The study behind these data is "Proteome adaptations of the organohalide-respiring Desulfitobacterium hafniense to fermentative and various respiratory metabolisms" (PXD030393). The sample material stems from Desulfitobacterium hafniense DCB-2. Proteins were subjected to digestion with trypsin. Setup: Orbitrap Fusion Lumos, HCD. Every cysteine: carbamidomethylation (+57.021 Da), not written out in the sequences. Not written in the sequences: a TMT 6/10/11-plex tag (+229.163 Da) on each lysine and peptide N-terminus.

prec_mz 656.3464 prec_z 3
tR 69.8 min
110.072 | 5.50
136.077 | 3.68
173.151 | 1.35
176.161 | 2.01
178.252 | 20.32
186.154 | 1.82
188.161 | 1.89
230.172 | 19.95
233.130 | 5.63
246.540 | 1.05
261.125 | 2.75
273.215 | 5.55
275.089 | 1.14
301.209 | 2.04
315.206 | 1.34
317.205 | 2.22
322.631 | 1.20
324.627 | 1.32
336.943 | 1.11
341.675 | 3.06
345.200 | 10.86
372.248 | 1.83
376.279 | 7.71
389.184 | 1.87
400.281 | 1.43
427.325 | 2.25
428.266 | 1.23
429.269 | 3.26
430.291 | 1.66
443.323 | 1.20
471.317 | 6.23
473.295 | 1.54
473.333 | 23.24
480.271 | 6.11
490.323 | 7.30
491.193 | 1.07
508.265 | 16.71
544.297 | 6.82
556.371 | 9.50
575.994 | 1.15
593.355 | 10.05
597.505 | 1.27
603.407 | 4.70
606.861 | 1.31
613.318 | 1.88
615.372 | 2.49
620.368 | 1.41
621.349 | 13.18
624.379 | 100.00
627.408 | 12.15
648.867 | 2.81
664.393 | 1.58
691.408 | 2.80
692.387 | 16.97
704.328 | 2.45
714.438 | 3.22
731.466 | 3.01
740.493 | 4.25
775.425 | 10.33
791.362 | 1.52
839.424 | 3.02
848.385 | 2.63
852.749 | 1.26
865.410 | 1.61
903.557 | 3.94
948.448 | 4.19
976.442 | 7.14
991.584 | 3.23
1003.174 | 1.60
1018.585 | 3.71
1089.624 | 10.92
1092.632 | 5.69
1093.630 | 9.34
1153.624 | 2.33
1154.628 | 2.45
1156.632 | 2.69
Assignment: AAGDCSGQPYQLNK (confidence 90%)
Calculated monoisotopic mass: 1965.9984 Da | Precursor mass error: +9.6 ppm | Matched intensity: 20% | From protein: Thioredoxin-disulfide reductase (Dhaf_2475, B8FU89)
Assigned peaks: y1 (376.28); y2 (490.32); y3 (603.41); y4 (731.47); y6 (991.58); b1 (301.21); b2 (372.25); b3 (429.27); b4 (544.30); b5 (704.33); b6 (791.36); b7 (848.39); b8 (976.44); y2-NH3 (473.30); y4-NH3 (714.44); a1 (273.22); a8 (948.45); imm(Y) (136.08); whole tag (230.17)